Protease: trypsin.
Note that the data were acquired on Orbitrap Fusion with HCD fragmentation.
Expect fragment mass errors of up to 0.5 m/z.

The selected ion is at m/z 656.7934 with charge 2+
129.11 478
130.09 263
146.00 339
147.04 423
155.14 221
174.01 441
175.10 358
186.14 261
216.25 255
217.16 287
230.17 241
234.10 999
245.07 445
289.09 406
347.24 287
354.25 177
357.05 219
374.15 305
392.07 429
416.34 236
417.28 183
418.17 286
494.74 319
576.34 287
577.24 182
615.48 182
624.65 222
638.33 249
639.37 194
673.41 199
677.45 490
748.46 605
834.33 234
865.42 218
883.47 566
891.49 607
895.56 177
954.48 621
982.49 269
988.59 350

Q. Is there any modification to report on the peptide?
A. Yes. Modification entry: acetylation on the N-terminus and oxidation on M4.

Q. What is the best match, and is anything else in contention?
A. [Acetyl]-MDEM[Oxidation]ATTQISK
How sure: very high

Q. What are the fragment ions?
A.
ion	m/z
y1	147.04
y2	234.10
y3	347.24
y5	576.34
y6	677.45
y7	748.46
y8	895.56
b1	174.01
b2	289.09
b3	418.17
y1-H2O	129.11
y2-NH3	217.16
a1	146.00

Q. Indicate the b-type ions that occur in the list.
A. b1, b2 and b3.

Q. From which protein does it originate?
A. Plastin-3 (PLS3, A0A4X1V9E1), residues 1 to 11 (shared; other genes: 3).

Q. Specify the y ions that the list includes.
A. y1, y2, y3, y5, y6, y7 and y8.